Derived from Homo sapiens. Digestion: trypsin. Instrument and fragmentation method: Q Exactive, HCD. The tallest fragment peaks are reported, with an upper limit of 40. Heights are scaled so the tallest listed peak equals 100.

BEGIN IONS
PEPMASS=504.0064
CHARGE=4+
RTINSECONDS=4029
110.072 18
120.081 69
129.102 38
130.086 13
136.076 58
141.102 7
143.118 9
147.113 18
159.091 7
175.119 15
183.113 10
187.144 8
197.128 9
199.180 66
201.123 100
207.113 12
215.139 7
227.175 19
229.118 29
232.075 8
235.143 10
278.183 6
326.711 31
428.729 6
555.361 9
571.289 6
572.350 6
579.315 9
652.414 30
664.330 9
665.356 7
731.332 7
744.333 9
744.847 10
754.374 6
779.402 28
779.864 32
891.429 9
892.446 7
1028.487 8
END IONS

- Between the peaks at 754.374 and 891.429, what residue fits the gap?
  Observed difference: 137.055. Matching residue: histidine (H). Residue mass: 137.059.

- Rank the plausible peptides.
  LLDIAC[Carbamidomethyl]WIHHKYNSDK, probability 0.99

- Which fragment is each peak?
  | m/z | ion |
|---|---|
| 110.07 | immonium H |
| 129.10 | y1-H2O |
| 130.09 | y1-NH3 |
| 136.08 | immonium Y |
| 147.11 | y1 |
| 159.09 | immonium W |
| 199.18 | a2 |
| 227.18 | b2 |
| 571.29 | y9^2 |
| 664.33 | y10^2 |
| 754.37 | y6 |
| 779.86 | y12^2 |
| 891.43 | y7 |
| 1028.49 | y8 |

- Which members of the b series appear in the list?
  b2.

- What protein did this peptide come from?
  Cathepsin D (CTSD, P07339), residues 112 to 127.